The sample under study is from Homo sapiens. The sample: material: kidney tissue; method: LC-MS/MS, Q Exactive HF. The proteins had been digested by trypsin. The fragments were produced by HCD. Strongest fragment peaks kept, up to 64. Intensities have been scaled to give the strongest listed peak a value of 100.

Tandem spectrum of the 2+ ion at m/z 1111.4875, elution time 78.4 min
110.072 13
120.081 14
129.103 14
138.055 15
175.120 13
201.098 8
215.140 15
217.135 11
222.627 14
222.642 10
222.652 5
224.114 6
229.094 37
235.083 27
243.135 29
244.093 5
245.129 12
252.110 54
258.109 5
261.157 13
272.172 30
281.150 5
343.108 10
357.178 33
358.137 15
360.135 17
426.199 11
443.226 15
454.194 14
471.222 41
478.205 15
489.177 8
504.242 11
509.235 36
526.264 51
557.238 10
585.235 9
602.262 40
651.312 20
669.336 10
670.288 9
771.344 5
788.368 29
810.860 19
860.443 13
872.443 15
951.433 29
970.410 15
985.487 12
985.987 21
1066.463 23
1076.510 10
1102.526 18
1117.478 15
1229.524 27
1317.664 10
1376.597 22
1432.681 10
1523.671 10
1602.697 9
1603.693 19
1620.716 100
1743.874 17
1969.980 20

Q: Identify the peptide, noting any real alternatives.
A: LENNMPFFYDYHFNENK, very high

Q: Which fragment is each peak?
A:
ion	m/z
immonium H	110.07
immonium F	120.08
y1-H2O	129.10
int(NN-CO)	201.10
a2	215.14
int(PF-CO)	217.14
int(NN)	229.09
b2	243.14
int(EN)	244.09
int(PF)	245.13
y2	261.16
b3	357.18
int(ENN)	358.14
int(NNM)	360.14
a4	443.23
b4-NH3	454.19
b4	471.22
int(ENNM)	489.18
y4	504.24
b5-NH3	585.24
b5	602.26
y5	651.31
int(PFFYD)	670.29
y6-NH3	771.34
y6	788.37
y12²⁺	810.86
y7	951.43
y8	1066.46
y9	1229.52
y10	1376.60
y11	1523.67
y12-H2O	1602.70
y12-NH3	1603.69
y12	1620.72
Likely interfering peptide: NHPEPTLDQLTDALGGNLC[Carbamidomethyl]R (2+, m/z 1111.04): y1 175.12, b2 252.11, b4 478.21, y8 860.44, y12 1317.66, b13 1432.68, y16 1743.87, y18 1969.98